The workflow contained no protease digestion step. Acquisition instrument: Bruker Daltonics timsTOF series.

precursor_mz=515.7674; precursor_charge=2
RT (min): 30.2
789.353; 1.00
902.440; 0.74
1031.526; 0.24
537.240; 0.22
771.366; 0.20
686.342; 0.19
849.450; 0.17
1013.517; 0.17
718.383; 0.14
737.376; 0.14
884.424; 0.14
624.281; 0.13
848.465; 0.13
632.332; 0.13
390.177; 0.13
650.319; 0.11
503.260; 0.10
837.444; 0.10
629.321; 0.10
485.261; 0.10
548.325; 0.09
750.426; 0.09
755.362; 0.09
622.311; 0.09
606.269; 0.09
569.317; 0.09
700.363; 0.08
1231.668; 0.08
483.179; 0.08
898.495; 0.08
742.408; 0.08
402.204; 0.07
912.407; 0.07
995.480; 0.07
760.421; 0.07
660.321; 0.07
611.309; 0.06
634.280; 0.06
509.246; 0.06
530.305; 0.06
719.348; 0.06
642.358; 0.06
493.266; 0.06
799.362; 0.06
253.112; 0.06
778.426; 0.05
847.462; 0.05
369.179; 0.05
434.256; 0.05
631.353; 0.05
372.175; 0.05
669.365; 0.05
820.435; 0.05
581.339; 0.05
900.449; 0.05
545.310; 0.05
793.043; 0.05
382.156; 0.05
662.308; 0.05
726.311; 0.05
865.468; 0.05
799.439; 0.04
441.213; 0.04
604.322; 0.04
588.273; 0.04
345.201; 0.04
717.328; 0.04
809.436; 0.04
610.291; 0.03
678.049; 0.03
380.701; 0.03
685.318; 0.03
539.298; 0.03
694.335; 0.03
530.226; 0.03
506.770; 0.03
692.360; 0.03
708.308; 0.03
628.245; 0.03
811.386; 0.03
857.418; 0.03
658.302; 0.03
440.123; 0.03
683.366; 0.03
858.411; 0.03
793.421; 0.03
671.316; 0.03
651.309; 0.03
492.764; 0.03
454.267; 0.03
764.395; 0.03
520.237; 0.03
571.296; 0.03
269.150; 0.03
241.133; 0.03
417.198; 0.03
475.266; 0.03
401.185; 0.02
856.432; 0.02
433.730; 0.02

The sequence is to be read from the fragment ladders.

For the precursor at m/z 515.7674 in charge state 2+, the neutral mass is 1029.520 Da.

y series, reading in from the C-terminus, initial value water plus a proton (19.018):
y2 253.112: +234.094 = possibly A + Y, or F + S, or H + P
y? 629.321: +376.209 = a gap, not read here
y? 686.342: +57.021 = G
y? 789.353: +103.011 = C
y? 902.440: +113.087 = L/I
From the last y ion to the whole peptide (MH+): 128.09 = K

b series (read from the N-terminus; start 1.007, a proton):
b? 345.201: +344.194 = a gap, not read here
b? 402.204: +57.003 = G
b? 530.305: +128.101 = K
b? 631.353: +101.048 = T
b? 778.426: +147.073 = F
b? 865.468: +87.042 = S
Last b -> MH+ - H2O (whole peptide): 147.05 = F

Matched peptide: KLCGKTFSF. Calculated mass: 1029.532 Da. These steps cannot tell L from I.

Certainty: 99%
Interpreted peaks:
* 253.112 = y2
* 345.201 = b3
* 380.701 = b7-H2O²⁺
* 390.177 = int(CGKT)
* 402.204 = b4
* 506.770 = prec-H2O²⁺
* 530.305 = b5
* 611.309 = y5-H2O
* 629.321 = y5
* 631.353 = b6
* 686.342 = y6
* 750.426 = a7
* 760.421 = b7-H2O
* 771.366 = y7-H2O
* 778.426 = b7
* 789.353 = y7
* 847.462 = b8-H2O
* 865.468 = b8
* 884.424 = y8-H2O
* 902.440 = y8